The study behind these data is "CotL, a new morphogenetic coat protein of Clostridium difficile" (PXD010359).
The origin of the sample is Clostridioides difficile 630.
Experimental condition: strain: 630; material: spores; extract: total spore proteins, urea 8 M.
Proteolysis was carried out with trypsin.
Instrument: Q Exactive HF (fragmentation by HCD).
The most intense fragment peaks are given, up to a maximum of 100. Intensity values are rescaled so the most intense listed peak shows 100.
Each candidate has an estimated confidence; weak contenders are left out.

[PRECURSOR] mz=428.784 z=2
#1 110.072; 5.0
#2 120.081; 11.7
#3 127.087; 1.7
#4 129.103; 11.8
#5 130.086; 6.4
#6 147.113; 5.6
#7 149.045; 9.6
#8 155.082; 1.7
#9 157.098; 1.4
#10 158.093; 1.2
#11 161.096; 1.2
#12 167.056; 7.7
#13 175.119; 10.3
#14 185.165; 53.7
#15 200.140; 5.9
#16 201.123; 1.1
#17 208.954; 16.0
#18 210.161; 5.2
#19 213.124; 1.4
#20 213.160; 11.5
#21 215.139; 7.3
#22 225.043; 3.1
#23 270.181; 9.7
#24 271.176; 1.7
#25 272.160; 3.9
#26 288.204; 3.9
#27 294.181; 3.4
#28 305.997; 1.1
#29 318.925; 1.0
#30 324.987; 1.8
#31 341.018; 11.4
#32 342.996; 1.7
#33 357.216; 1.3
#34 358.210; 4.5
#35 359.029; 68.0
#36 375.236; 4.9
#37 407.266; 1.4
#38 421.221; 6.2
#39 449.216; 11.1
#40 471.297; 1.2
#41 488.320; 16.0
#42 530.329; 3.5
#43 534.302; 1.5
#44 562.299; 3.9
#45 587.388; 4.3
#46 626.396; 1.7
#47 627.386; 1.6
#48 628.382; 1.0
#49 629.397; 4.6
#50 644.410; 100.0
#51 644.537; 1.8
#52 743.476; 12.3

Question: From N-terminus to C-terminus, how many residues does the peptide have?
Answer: The peptide is 8 residues long.

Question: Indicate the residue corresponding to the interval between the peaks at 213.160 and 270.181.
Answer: Observed difference: 57.021. Matching residue: glycine (G). Residue mass: 57.021.

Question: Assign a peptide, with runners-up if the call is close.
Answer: LVGVLSLR (confident)

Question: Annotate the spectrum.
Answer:
y1: 175.119
y2: 288.204
y3: 375.236
y4: 488.320
y5: 587.388
y6: 644.410
y7: 743.476
b2: 213.160
b3: 270.181
y1-NH3: 158.093
y2-NH3: 271.176
y3-NH3: 358.210
y4-NH3: 471.297
y6-H2O: 626.396
y6-NH3: 627.386
a2: 185.165
internal VG-CO: 129.103
internal VG: 157.098
internal LS: 201.123
internal GVLS: 357.216

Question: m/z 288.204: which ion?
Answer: Peak m/z 288.204 -> y2: the last 2 residues (LR), charge 1+.

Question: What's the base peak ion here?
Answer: mz=644.410; ion=y6; description=the last 6 residues (GVLSLR), charge 1+